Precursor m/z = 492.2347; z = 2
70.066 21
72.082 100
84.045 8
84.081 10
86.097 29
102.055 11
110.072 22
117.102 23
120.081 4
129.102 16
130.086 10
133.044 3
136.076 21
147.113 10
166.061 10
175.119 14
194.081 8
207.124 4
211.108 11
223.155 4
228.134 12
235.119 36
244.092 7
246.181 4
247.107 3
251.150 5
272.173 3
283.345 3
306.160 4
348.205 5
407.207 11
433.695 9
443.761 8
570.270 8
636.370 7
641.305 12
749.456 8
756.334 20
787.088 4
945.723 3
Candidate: VQDAYTMR
Assignment confidence: near certain
PTMs: none | Theoretical neutral mass: 982.4542 Da | Error: +0.6 ppm | Bond coverage: 6 of 7 | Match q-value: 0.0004 | Observed mass: 982.455 Da | Stretches of unproven order: V1-Q2
Assignments:
70.066 21 ?
72.082 100 immonium V
84.045 8 immonium Q-NH3
84.081 10 ?
86.097 29 ?
102.055 11 ?
110.072 22 ?
117.102 23 ?
120.081 4 ?
129.102 16 ?
130.086 10 ?
133.044 3 ?
136.076 21 immonium Y
147.113 10 ?
166.061 10 ?
175.119 14 y1
194.081 8 ?
207.124 4 ?
211.108 11 b2-NH3
223.155 4 ?
228.134 12 b2
235.119 36 ?
244.092 7 internal QD
246.181 4 ?
247.107 3 ?
251.150 5 ?
272.173 3 ?
283.345 3 ?
306.160 4 y2
348.205 5 ?
407.207 11 y3
433.695 9 y7-H2O^2+
443.761 8 ?
570.270 8 y4
636.370 7 ?
641.305 12 y5
749.456 8 ?
756.334 20 y6
787.088 4 ?
945.723 3 ?

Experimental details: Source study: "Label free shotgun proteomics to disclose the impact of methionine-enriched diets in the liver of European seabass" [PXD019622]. The analysed material came from Dicentrarchus labrax. Conditions of this sample: material: liver; time: 85 days of feeding. The protease here was trypsin. Acquisition instrument: Q Exactive.